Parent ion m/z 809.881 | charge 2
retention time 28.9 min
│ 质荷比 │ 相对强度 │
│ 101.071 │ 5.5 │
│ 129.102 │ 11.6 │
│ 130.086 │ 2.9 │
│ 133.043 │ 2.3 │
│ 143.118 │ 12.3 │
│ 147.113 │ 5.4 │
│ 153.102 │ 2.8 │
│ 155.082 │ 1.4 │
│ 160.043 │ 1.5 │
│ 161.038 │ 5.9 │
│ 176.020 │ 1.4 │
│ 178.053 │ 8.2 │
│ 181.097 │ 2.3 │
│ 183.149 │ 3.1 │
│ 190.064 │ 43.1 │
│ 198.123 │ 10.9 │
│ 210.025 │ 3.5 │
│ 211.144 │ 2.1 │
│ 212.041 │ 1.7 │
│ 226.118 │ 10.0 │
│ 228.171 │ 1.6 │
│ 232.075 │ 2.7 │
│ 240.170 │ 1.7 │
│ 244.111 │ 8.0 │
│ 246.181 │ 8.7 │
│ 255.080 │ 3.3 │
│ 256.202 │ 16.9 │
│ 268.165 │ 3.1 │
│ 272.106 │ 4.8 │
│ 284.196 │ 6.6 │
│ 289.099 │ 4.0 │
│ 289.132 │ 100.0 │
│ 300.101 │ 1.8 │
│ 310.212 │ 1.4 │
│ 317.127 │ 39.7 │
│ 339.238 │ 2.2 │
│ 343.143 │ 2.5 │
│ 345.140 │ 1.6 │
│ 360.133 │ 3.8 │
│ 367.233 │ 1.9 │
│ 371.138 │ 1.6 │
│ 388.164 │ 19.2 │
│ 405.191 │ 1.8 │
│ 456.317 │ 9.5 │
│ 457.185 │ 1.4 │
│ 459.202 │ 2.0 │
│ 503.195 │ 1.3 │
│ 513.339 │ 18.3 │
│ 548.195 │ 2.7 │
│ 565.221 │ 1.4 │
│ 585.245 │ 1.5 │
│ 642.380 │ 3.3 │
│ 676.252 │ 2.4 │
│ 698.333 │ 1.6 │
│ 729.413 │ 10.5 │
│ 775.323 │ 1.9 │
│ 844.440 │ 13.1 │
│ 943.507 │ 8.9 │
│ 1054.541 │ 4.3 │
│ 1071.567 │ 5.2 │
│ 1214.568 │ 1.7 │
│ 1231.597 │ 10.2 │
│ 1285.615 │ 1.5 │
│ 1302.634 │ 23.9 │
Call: (+57.02)-C(+57.02)VAC(+57.02)QVDSEGPIVK - low
Observed mass: 1617.747 Da
Marked peaks: Q immonium at 101.07, y(1)-H2O at 129.10, y(1)-NH3 at 130.09, C(cam) immonium at 133.04, y(1) at 147.11, int GP at 155.08, int PI-CO at 183.15, a(1) at 190.06, int PI at 211.14, y(2)-H2O at 228.17, int AC(+57.02) at 232.08, y(2) at 246.18, int GPI at 268.17, int C(+57.02)Q at 289.10, a(2) at 289.13, int PIV at 310.21, b(2) at 317.13, int AC(+57.02)Q at 360.13, int GPIV at 367.23, b(3) at 388.16, y(4) at 456.32, int VAC(+57.02)Q at 459.20, y(5) at 513.34, b(4) at 548.20, y(6) at 642.38, b(5) at 676.25, y(7) at 729.41, b(6) at 775.32, y(8) at 844.44, y(9) at 943.51, y(10)-NH3 at 1054.54, y(10) at 1071.57, y(11)-NH3 at 1214.57, y(11) at 1231.60, y(12)-NH3 at 1285.62, y(12) at 1302.63

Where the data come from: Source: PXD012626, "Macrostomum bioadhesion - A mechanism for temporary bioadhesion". Source species: Macrostomum lignano. Conditions of this sample: strain: DV1; material: adhesive footprints. The digest was prepared with trypsin. Data were collected with HCD fragmentation on Q Exactive.